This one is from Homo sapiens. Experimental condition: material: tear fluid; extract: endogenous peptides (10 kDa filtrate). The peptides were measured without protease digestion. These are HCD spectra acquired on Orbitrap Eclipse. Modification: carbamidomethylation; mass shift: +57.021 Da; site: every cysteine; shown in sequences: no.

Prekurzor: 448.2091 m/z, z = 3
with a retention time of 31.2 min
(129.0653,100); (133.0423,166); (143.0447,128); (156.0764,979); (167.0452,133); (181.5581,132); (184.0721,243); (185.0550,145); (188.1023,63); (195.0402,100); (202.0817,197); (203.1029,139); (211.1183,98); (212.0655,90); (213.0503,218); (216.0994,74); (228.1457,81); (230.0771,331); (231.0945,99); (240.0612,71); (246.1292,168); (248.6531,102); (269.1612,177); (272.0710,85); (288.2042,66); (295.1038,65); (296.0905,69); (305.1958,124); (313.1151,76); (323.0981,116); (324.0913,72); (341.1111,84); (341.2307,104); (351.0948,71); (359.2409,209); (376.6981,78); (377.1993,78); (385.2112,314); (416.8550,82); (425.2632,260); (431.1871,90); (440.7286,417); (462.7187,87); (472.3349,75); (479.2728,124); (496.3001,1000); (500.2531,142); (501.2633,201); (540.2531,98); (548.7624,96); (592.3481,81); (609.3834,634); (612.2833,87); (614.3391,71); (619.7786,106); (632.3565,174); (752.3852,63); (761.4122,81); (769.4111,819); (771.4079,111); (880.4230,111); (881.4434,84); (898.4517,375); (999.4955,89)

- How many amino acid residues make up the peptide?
  A total of 11 residues.

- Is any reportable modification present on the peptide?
  None.

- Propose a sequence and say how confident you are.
  NDNTECLARLH - confident

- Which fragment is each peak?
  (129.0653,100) [none]; (133.0423,166) [imm. C(cam)]; (143.0447,128) [none]; (156.0764,979) [y1]; (167.0452,133) [none]; (181.5581,132) [none]; (184.0721,243) [none]; (185.0550,145) [none]; (188.1023,63) [int NT-CO]; (195.0402,100) [none]; (202.0817,197) [a2]; (203.1029,139) [none]; (211.1183,98) [none]; (212.0655,90) [b2-H2O]; (213.0503,218) [b2-NH3]; (216.0994,74) [int NT]; (228.1457,81) [int AR]; (230.0771,331) [b2]; (231.0945,99) [none]; (240.0612,71) [none]; (246.1292,168) [none]; (248.6531,102) [y4++]; (269.1612,177) [y2]; (272.0710,85) [none]; (288.2042,66) [none]; (295.1038,65) [none]; (296.0905,69) [none]; (305.1958,124) [y5++]; (313.1151,76) [none]; (323.0981,116) [none]; (324.0913,72) [none]; (341.1111,84) [none]; (341.2307,104) [int LAR]; (351.0948,71) [none]; (359.2409,209) [none]; (376.6981,78) [y6-NH3++]; (377.1993,78) [none]; (385.2112,314) [y6++]; (416.8550,82) [none]; (425.2632,260) [y3]; (431.1871,90) [none]; (440.7286,417) [y7-H2O++]; (462.7187,87) [none]; (472.3349,75) [none]; (479.2728,124) [y4-NH3]; (496.3001,1000) [y4]; (500.2531,142) [y8++]; (501.2633,201) [int CLAR]; (540.2531,98) [none]; (548.7624,96) [y9-NH3++]; (592.3481,81) [y5-NH3]; (609.3834,634) [y5]; (612.2833,87) [none]; (614.3391,71) [none]; (619.7786,106) [none]; (632.3565,174) [none]; (752.3852,63) [y6-NH3]; (761.4122,81) [none]; (769.4111,819) [y6]; (771.4079,111) [none]; (880.4230,111) [none]; (881.4434,84) [none]; (898.4517,375) [y7]; (999.4955,89) [y8]

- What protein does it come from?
  Lactotransferrin (LTF, P02788), residues 663 to 673.

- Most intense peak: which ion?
  The m/z 496.3001 peak is y4, meaning the last 4 residues (ARLH), charge 1+.